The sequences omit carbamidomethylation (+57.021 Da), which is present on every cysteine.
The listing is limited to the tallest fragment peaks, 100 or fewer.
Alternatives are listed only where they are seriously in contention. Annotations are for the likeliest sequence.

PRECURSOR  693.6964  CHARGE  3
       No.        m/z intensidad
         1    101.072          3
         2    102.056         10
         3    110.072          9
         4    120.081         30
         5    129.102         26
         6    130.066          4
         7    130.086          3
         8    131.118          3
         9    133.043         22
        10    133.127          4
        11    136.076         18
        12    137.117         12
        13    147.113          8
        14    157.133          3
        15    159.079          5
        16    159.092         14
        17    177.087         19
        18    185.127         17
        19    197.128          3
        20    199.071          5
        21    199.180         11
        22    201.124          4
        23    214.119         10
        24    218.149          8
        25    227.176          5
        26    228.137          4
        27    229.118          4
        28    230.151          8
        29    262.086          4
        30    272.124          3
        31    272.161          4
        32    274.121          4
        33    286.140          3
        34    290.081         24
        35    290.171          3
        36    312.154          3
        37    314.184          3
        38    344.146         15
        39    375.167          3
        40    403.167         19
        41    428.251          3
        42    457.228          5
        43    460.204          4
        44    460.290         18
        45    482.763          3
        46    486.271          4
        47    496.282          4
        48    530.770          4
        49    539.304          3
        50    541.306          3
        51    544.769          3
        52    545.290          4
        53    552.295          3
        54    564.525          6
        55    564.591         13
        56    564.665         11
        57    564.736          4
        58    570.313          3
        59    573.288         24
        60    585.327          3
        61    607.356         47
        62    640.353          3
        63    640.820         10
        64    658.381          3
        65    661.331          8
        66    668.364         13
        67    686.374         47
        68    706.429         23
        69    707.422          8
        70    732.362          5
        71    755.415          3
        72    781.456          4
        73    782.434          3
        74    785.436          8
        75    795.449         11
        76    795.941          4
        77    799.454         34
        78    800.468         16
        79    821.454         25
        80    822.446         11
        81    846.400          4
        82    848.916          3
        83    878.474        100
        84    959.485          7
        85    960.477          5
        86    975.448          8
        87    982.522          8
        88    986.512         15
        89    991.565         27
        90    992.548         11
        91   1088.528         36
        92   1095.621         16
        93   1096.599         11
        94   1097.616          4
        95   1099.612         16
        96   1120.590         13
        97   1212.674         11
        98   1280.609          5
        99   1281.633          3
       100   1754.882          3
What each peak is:
  460.290 y4
  607.356 y5 +F
  706.429 y6 +V
  821.454 y7 +D
  878.474 y8 +G
  991.565 y9 +I
  496.282 y9^2
  1120.590 y10 +E
  640.820 y11^2 +C
  230.151 b2 +TK
  460.204 b4 +DD
  573.288 b5 +I
  686.374 b6 +I
  799.454 b7 +I
  959.485 b8 +C
  1088.528 b9 +E
  544.769 b9^2
  314.184 y3-H2O
  552.295 y10-NH3^2
  668.364 b6-H2O
  781.456 b7-H2O
  782.434 b7-NH3
  545.290 a5
  658.381 a6
  199.180 int(II-CO)
  201.124 int(DI-CO)
  227.176 int(II)
  229.118 int(DI)
  262.086 int(CE-CO)
  272.124 int(GDV)
  274.121 int(IC)
  286.140 int(IGD)
  290.081 int(CE)
  344.146 int(DDI)
  403.167 int(ICE)
  457.228 int(DDII)
  102.056 imm. E
  120.081 imm. F
  133.043 imm. C(cam)
Best match: TKDDIIICEIGDVFKAKN - secure
Chemical formula: C91H151N23O30S | Monoisotopic mass: 2078.0718 Da | Mass error: -2.1 ppm | Backbone bonds with an ion: 12 of 17 | From protein: Sorting and assembly machinery component 50 homolog (SAMM50, Q9Y512) | Residues: 58-75 | Neutral mass: 2078.067 Da | Residues the ladder does not order: T1-K2, K15-N18

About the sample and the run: In terms of species, the sample is from Homo sapiens. Experimental condition: strain: Jurkat; extract: K-GG peptide immunoprecipitation; method: SILAC triple labelling (light/medium/heavy), basic reversed-phase fractionation; fraction: basic reversed-phase fraction 8. The data were collected using HCD fragmentation.